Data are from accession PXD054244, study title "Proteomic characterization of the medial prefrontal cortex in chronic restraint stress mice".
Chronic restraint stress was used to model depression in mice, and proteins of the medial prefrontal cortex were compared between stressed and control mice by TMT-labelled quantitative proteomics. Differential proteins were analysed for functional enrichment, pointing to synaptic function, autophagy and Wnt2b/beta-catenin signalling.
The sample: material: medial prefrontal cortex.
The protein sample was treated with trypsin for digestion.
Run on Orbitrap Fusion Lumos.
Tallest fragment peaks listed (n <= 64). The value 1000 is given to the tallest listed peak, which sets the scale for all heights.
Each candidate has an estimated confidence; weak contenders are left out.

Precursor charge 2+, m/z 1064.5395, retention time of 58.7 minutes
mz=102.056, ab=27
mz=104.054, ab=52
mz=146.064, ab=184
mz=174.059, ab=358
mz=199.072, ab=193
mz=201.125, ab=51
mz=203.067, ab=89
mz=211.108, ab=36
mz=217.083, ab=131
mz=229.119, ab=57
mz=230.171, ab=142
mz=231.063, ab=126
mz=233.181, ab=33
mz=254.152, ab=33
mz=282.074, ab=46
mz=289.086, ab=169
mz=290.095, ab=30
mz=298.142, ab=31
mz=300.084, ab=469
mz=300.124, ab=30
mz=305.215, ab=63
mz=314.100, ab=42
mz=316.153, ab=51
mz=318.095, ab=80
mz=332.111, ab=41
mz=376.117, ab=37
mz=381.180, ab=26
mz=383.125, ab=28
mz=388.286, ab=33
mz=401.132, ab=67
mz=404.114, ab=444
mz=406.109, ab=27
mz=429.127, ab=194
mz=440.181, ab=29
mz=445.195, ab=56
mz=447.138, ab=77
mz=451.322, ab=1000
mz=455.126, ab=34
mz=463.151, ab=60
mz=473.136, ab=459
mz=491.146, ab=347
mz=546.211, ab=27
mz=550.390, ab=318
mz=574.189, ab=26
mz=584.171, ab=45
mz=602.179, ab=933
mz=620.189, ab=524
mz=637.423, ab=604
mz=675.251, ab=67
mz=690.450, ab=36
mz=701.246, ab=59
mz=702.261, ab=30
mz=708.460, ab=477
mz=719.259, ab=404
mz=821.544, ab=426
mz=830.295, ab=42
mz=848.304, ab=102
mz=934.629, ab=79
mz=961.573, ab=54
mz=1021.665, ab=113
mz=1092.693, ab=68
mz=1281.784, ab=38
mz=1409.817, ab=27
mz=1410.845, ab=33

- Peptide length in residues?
  Residue count: 17.

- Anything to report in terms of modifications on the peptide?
  Yes, the following: acetylation on the N-terminus and a TMTpro tag on K17.

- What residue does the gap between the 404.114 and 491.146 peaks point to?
  The peaks are 87.032 apart, matching serine (S) with residue mass 87.032.

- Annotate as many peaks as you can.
  451.322 -> y1+ +K(+304.21); 550.390 -> y2+ +V; 637.423 -> y3+ +S; 708.460 -> y4+ +A; 821.544 -> y5+ +L; 934.629 -> y6+ +I; 1021.665 -> y7+ +S; 1092.693 -> y8+ +A; 1409.817 -> y11+ +EST; 174.059 -> b1+ +(+42.01)-M; 289.086 -> b2+ +D; 404.114 -> b3+ +D; 491.146 -> b4+ +S; 620.189 -> b5+ +E; 719.259 -> b6+ +V; 848.304 -> b7+ +E; 690.450 -> y4-H2O+; 473.136 -> b4-H2O+; 602.179 -> b5-H2O+; 701.246 -> b6-H2O+; 830.295 -> b7-H2O+; 146.064 -> a1+; 376.117 -> a3+; 463.151 -> a4+; 199.072 -> internal SE-H2O; 201.125 -> internal SI; 203.067 -> internal DS; 211.108 -> internal EV-H2O; 217.083 -> internal SE; 229.119 -> internal EV; 231.063 -> internal DD; 298.142 -> internal SEV-H2O; 300.084 -> internal DDS-H2O; 314.100 -> internal DSE-H2O; 316.153 -> internal SEV; 318.095 -> internal DDS; 332.111 -> internal DSE; 445.195 -> internal SEVE; 447.138 -> internal DDSE; 102.056 -> imm(E); 104.054 -> imm(M); 305.215 -> intact tag

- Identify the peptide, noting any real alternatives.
  (+42.01)-MDDSEVESTASILASVK(+304.21)
Match probability: 99%

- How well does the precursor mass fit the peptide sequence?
  Against the calculated m/z of 1064.5362, the error is +3.1 ppm.

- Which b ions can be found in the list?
  b1, b2, b3, b4, b5, b6 and b7.

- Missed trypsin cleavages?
  There are none.